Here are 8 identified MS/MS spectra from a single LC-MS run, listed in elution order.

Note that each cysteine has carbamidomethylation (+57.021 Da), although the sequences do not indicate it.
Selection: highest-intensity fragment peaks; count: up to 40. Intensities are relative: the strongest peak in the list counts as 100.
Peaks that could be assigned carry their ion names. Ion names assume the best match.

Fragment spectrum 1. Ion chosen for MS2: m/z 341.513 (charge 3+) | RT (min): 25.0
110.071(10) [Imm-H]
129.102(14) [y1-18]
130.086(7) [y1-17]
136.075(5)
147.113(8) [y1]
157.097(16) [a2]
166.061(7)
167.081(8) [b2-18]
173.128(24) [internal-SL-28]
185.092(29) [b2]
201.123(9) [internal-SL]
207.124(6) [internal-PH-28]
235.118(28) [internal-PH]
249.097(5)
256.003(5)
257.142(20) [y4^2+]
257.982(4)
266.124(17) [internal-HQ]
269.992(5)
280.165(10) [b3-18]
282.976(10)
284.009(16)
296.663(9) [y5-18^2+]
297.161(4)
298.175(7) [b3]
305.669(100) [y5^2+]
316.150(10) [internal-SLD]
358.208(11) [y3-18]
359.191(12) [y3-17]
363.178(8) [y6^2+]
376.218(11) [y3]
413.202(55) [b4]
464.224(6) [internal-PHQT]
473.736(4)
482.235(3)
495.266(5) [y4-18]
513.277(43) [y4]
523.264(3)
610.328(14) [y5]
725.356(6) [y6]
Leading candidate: PSLDPHQTK
Confidence: 99%
Modifications: none
Elemental formula: C44H71N13O15
Calculated mass: 1021.5193 Da
Taxon: Homo sapiens

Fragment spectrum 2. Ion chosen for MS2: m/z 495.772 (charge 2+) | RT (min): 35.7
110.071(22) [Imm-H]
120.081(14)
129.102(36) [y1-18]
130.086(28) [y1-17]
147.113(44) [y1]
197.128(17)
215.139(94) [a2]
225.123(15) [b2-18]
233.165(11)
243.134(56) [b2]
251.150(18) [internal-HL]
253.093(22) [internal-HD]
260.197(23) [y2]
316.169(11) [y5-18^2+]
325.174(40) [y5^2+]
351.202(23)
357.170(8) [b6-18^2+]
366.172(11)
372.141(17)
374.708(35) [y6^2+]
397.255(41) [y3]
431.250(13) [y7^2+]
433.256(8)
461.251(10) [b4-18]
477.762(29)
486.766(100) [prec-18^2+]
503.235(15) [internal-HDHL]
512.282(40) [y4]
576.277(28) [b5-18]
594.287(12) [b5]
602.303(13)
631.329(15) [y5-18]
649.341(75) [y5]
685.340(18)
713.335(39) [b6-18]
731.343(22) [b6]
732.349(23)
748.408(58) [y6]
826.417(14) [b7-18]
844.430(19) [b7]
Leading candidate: ELVHDHLK
Confidence: 99%
Modifications: none
Elemental formula: C44H71N13O13
Calculated mass: 989.5294 Da
Taxon: Homo sapiens

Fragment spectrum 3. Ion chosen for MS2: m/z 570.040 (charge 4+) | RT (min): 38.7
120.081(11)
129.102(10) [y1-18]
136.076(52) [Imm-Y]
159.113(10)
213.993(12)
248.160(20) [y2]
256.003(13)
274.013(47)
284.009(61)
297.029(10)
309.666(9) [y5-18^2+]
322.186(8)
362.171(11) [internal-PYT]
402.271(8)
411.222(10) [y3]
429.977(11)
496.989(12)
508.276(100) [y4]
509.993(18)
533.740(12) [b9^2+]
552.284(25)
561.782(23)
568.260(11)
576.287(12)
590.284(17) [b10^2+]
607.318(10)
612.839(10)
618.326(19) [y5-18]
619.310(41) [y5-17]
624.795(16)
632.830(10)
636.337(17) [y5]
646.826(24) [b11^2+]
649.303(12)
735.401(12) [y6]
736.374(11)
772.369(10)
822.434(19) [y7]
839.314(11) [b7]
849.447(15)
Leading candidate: VEHQDDDKVLIYSVQPYTK
Confidence: 99%
Modifications: none
Elemental formula: C102H157N25O34
Calculated mass: 2276.1325 Da
Taxon: Homo sapiens

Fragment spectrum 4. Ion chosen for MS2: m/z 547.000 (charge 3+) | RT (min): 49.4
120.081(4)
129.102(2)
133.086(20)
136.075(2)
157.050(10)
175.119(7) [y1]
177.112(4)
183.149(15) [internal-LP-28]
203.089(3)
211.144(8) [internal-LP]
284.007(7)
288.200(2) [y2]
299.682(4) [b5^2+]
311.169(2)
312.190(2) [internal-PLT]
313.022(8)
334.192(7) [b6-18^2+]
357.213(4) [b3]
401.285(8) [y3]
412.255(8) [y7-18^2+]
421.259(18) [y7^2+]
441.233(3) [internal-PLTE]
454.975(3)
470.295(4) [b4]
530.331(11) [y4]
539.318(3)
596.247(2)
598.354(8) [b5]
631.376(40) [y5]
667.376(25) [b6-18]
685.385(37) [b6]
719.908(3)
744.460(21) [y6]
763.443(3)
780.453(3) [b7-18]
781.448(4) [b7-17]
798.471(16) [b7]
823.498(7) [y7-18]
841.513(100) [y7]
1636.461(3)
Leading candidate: KEVLQSLPLTEIIR
Confidence: 99%
Modifications: none
Elemental formula: C74H131N19O22
Calculated mass: 1637.9716 Da
Taxon: Homo sapiens

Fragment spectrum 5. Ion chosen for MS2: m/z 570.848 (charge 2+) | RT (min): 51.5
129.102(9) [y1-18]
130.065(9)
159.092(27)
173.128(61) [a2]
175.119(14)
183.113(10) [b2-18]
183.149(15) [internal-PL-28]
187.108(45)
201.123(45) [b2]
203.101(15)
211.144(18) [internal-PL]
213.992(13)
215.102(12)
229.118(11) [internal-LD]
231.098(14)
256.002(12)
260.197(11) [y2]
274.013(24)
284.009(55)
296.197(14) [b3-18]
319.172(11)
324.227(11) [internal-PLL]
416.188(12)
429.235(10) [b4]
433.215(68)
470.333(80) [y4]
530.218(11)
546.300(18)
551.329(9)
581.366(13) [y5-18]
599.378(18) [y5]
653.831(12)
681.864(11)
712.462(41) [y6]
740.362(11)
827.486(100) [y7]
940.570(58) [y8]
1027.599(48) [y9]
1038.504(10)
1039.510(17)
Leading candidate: LSLDLEPLLK
Confidence: 99%
Modifications: none
Elemental formula: C53H93N11O16
Calculated mass: 1139.6802 Da
Taxon: Homo sapiens

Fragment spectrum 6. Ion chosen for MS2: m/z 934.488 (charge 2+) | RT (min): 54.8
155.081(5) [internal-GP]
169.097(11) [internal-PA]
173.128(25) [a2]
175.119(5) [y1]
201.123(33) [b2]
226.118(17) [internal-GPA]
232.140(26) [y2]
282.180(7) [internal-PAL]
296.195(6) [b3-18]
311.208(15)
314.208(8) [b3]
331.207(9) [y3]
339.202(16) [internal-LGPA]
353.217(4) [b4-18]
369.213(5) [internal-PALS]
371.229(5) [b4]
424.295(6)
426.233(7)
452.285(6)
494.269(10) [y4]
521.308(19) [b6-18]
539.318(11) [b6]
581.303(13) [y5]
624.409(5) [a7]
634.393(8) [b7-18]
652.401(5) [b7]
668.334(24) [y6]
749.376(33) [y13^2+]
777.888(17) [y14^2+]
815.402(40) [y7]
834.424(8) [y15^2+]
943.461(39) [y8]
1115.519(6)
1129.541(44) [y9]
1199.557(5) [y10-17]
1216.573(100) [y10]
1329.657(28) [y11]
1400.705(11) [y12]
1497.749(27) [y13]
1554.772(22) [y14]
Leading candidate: SLLGPALSWQFSSYVGR
Confidence: 99%
Modifications: none
Elemental formula: C87H130N22O24
Calculated mass: 1866.9628 Da
Taxon: Homo sapiens

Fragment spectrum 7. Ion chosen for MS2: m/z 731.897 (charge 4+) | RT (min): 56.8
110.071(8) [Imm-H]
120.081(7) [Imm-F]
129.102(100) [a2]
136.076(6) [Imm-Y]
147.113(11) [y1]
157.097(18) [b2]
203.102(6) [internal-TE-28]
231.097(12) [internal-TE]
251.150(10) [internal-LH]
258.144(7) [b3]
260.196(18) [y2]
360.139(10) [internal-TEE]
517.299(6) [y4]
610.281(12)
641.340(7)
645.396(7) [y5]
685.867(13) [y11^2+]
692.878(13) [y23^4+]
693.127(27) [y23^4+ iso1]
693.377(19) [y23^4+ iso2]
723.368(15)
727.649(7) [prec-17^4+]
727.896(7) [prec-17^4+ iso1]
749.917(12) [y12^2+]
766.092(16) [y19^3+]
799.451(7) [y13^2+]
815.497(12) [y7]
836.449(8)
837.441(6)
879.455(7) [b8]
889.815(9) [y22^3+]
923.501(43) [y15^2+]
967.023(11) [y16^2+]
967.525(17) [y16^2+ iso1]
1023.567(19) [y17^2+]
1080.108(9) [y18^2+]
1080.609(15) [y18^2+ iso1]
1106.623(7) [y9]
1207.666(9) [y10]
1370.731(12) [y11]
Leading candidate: GVTEELHIISFTVKYTYQGLKQELK
Confidence: 99%
Modifications: none
Elemental formula: C135H214N32O40
Calculated mass: 2923.5695 Da
Taxon: Homo sapiens

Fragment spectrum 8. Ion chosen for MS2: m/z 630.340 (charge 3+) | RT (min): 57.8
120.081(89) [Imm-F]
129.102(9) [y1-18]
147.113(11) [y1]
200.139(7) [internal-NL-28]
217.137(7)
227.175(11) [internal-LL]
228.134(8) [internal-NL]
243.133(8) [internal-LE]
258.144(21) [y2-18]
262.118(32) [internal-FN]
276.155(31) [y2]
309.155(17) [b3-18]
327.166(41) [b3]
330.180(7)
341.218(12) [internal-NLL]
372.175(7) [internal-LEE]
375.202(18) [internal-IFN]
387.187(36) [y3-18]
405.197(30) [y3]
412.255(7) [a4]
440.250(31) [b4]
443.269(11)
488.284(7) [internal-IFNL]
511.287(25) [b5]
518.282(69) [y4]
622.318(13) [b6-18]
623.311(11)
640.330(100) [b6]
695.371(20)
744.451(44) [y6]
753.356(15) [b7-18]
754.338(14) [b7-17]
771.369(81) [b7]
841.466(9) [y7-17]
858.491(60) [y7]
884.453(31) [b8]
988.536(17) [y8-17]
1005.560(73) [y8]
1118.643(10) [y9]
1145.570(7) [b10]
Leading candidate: PTQLAEMIFNLLLEEK
Confidence: 99%
Modifications: none
Elemental formula: C86H141N19O26S
Calculated mass: 1888.0016 Da
Taxon: Homo sapiens

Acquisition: Organism: Homo sapiens. Fragmentation method: HCD.